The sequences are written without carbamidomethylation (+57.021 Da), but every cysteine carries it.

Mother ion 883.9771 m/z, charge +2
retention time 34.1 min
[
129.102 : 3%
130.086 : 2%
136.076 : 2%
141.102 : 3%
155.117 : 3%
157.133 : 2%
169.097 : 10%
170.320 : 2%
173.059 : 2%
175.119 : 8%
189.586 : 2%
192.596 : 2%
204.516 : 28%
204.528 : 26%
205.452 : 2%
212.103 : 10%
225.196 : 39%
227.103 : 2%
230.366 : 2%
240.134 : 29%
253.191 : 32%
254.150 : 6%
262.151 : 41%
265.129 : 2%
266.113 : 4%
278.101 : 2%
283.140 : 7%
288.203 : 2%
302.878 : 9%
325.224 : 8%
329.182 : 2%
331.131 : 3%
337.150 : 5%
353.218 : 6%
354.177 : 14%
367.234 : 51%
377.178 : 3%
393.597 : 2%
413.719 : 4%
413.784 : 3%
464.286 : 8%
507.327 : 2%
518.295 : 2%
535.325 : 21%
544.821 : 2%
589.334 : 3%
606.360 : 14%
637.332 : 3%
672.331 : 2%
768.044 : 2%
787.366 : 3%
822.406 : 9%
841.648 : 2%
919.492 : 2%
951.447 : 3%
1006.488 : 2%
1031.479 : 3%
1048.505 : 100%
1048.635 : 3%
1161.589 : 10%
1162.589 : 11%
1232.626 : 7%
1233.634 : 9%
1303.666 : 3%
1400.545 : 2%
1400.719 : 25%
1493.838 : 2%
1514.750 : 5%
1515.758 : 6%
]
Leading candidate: (+26.02)-ILNPAAIPEGQFIDSR 90%
Modified residues: an acetaldehyde adduct on the N-terminus; Error: +1.9 ppm; Share of listed intensity explained: 77%; Cleavages seen: 12 of 15; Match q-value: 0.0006; Order taken from the database: I1-L2, G10-Q11, F12-I13
Interpreted peaks: internal PA-CO = 141.102, internal PA = 169.097, y1 = 175.119, internal NP = 212.103, a2 = 225.196, internal PE = 227.103, internal PAA = 240.134, b2 = 253.191, y2 = 262.151, internal NPA = 283.140, internal PAAI = 353.218, internal NPAA = 354.177, b3 = 367.234, y3 = 377.178, b4 = 464.286, a5 = 507.327, b5-NH3 = 518.295, b5 = 535.325, b6-NH3 = 589.334, b6 = 606.360, y5 = 637.332, internal PEGQFI = 672.331, y7 = 822.406, y8 = 951.447, y9-NH3 = 1031.479, y9 = 1048.505, y10 = 1161.589, y10 iso1 = 1162.589, y11 = 1232.626, y11 iso1 = 1233.634, y12 = 1303.666, y13 = 1400.719, y14 = 1514.750, y14 iso1 = 1515.758

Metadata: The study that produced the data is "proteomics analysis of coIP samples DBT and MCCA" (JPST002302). organism=Mus musculus. Sample details: genotype: wild type; treatment: IgG control pull-down. Proteolysis: trypsin. MS instrument: Q Exactive | fragmentation: HCD.